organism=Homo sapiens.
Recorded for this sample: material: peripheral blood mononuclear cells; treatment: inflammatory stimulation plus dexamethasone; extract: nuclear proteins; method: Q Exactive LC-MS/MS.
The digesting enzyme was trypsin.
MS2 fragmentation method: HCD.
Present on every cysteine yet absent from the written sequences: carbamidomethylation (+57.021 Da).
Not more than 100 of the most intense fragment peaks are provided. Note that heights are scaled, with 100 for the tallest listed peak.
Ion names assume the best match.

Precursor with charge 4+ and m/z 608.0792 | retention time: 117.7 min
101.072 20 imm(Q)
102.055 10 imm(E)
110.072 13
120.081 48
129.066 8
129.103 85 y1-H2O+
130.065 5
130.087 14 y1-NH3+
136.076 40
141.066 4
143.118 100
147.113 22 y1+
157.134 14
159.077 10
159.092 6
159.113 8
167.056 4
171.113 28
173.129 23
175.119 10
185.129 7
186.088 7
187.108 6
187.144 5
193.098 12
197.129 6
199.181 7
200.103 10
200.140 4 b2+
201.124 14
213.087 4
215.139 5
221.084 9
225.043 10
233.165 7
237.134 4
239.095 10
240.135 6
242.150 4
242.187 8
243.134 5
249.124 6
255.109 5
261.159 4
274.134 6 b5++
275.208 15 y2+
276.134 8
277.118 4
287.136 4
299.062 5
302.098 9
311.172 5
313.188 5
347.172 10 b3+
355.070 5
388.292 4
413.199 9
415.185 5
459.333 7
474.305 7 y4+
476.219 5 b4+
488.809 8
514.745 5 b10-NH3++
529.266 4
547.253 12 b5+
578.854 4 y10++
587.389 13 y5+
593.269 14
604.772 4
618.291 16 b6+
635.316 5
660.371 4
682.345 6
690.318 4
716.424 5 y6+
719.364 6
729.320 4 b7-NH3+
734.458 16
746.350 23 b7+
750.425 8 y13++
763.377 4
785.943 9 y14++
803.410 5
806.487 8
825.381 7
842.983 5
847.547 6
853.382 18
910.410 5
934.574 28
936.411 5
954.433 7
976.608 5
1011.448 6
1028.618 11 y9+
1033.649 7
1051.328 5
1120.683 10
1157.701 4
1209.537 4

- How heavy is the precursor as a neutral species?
  Neutral mass = 4 × (m/z − 1.00728) = 2428.288 Da.

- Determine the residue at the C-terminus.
  Lysine (K).

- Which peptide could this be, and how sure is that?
  KAM[+15.9949]EAAQLADDLKAQLELAQKK
Assignment confidence: 90%

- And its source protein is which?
  E3 ubiquitin-protein ligase BRE1A (RNF20, Q5VTR2), residues 836 to 857.

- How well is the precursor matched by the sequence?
  Calculated m/z 608.0822 implies an error of -4.9 ppm.

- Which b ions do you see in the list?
  b2, b3, b4, b5, b6 and b7.